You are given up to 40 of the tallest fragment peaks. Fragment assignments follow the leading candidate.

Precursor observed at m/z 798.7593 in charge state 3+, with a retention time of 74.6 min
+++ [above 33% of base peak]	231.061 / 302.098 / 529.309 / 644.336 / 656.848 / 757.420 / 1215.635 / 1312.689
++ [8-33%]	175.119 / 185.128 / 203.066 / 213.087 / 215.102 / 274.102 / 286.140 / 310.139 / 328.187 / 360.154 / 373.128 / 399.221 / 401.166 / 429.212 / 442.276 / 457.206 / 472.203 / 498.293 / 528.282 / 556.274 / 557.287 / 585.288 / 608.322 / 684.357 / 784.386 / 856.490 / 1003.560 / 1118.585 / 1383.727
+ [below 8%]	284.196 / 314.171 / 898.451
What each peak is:
mz,ion
175.119,y1
185.128,int(AL)
203.066,a2
213.087,int(PD)
215.102,int(VD)
231.061,b2
274.102,a3
284.196,int(VAL)
286.140,int(DAV)
302.098,b3
310.139,int(PPD)
314.171,int(VDV)
328.187,int(LVD)
360.154,int(PDF)
399.221,int(ALVD)
401.166,b4
442.276,y4
457.206,int(PPDF)
472.203,b5
529.309,y5
556.274,int(PPDFV)
585.288,b6
608.322,y11++
644.336,y6
656.848,y12++
684.357,b7
757.420,y7
856.490,y8
898.451,b9
1003.560,y9
1118.585,y10
1215.635,y11
1312.689,y12
1383.727,y13
Likeliest peptide: DDAVALVDVIAPPDFVLDSPIGR, very strong
Mods: none | Theoretical neutral mass: 2393.2478 Da | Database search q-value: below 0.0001 | Organism: Homo sapiens

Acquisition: The biological source of the sample is Homo sapiens. Digestion: trypsin. Acquired on Q Exactive HF with HCD.